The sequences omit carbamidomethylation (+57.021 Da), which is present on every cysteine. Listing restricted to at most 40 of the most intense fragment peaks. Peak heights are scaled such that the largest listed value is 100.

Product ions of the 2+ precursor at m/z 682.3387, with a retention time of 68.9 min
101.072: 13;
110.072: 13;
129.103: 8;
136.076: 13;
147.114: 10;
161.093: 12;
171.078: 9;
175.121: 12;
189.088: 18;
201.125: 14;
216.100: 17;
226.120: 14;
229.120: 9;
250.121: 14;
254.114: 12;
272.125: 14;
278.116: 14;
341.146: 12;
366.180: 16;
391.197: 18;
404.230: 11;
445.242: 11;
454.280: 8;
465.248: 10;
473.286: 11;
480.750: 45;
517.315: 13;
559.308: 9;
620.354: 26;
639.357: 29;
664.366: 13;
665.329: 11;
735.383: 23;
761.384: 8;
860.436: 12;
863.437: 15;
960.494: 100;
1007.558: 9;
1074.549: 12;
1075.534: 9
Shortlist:
- STTNPQDFANLR (90%)
Error: +7.4 ppm
Bond coverage: 8 of 11
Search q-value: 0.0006
Peptide ends: one end was not made by the enzyme
Order taken from the database: S1-T2, A9-L11
Assigned peaks:
m/z 175.12: y1
m/z 473.29: y4
m/z 620.35: y5
m/z 735.38: y6
m/z 863.44: y7
m/z 960.49: y8
m/z 480.75: y8++
m/z 1074.55: y9
m/z 189.09: b2
m/z 171.08: b2-H2O
m/z 272.13: b3-H2O
m/z 161.09: a2
m/z 216.10: internal-TN
m/z 226.12: internal-PQ
m/z 341.15: internal-PQD
m/z 101.07: imm(Q)

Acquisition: Proteins were cut into peptides with trypsin. The method of fragmentation was HCD.